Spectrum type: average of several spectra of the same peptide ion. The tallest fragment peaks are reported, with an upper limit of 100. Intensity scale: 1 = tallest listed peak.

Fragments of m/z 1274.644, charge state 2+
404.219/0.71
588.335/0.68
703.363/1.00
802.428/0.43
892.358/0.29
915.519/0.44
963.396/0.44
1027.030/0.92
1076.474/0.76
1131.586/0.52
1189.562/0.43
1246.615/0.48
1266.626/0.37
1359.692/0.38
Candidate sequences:
  EAISTC[+57.0215]TEALIIDSELVDALTQR | confident
Cleavages seen: 11 of 22; Order not fixed by the main ion series: E1-E8, S14-E15, A19-L20, T21-R23
Ion assignments:
703.363	y6
1076.474	b10
404.219	y3
588.335	y5
1131.586	y10
1246.615	y11
963.396	b9
915.519	y8
1189.562	b11
802.428	y7
1359.692	y12
892.358	b8

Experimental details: Species of origin: Zea mays. Acquired with CID fragmentation.